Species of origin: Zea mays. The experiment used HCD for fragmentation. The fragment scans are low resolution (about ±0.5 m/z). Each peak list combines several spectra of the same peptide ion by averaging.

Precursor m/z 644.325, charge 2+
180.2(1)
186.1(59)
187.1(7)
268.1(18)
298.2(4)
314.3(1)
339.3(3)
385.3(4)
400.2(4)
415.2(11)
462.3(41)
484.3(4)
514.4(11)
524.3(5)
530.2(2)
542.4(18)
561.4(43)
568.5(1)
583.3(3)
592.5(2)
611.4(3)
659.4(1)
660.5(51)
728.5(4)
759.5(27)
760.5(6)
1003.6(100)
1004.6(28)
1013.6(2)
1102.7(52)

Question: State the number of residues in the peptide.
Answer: 12 residues in total.

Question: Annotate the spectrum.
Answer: 186.1 [b2] | 268.1 [b3-NH3] | 400.2 [b4] | 462.3 [y4] | 561.4 [y5] | 611.4 [b6-NH3] | 660.5 [y6] | 759.5 [y7] | 760.5 [y7 M+1] | 1003.6 [y9] | 1004.6 [y9 M+1] | 1102.7 [y10]

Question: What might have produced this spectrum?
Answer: NAVDEVVVADEK
Match probability: 0.99
Other possibilities: n/a

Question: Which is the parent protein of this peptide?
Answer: Thioredoxin M-type, chloroplastic (TRM1, Q41864), residues 56 to 67.

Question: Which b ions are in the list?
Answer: b2 and b4.

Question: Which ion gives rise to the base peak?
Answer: Ion y9 is the peak at m/z 1003.6: the last 9 residues (DEVVVADEK), charge 1+.